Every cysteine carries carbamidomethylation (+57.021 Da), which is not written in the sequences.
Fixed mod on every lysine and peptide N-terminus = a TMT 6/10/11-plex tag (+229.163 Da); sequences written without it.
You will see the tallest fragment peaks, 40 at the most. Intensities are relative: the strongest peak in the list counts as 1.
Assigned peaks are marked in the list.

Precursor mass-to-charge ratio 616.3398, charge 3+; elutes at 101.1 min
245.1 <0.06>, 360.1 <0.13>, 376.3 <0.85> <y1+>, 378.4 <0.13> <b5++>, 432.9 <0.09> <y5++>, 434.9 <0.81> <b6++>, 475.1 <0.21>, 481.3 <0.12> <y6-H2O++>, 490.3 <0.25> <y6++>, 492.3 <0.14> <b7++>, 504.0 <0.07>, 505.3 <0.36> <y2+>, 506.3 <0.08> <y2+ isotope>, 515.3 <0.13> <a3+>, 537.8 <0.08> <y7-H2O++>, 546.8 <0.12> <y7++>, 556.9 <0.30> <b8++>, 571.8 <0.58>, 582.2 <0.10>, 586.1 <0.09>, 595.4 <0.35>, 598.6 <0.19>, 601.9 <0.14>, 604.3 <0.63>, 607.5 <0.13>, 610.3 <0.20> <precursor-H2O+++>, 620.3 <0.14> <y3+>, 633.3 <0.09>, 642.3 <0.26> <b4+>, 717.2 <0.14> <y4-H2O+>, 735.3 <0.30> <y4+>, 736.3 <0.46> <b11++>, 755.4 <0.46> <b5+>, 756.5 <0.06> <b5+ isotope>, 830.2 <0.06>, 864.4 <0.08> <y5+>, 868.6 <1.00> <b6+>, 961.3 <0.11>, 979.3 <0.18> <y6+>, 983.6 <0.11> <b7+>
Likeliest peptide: AELVLIDEDDEK
Confidence: 0.99
Other possibilities: -
Modified residues: only the fixed ones
Chemical formula: C75[13C]8H137N15[15N]2O29
Mass error: -0.1 ppm
Backbone bonds with an ion: 8 of 11
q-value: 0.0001
From protein: Isoform 7 of PALM2-AKAP2 fusion protein (Pakap, O54931-7)
Location: 303-314
Species: Mus musculus

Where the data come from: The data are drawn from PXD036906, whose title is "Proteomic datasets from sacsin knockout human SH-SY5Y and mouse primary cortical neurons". Species of origin: Mus musculus. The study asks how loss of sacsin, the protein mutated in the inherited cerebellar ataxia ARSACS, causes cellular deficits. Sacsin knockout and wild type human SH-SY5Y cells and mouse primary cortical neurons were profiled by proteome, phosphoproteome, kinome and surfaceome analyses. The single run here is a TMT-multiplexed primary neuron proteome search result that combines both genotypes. Digestion protease: trypsin. Ions fragmented via CID. Fragment m/z values are accurate only to about 0.5.